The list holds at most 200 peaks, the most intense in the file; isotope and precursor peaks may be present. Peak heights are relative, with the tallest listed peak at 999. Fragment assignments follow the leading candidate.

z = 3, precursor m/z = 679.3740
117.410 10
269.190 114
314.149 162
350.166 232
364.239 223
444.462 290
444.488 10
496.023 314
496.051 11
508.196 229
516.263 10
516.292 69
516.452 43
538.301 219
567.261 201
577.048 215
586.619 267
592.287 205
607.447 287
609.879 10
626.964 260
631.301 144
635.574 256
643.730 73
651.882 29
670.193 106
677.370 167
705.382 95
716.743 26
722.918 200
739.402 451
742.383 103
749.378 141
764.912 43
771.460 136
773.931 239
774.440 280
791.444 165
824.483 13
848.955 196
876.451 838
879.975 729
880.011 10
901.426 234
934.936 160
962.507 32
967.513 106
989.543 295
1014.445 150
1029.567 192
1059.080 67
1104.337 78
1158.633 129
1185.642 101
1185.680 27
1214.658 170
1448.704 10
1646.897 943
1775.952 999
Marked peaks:
592.287 b_5
705.382 b_6
722.918 y_12++
739.402 y_6
764.912 b_13-NH3++
876.451 y_7
879.975 y_15-NH3++
989.543 y_8
1029.567 b_9-H2O
1646.897 y_14
1775.952 y_15
Peptide: LFETTLTQILHFTKDTK 0.90
Mods: none
Calculated monoisotopic mass: 2035.0990 Da
Mass error: +0.6 ppm
Bonds covered: 7 of 16
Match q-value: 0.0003
Stretches of unproven order: L1-F2, T7-I9, F12-K17

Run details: Digested with trypsin.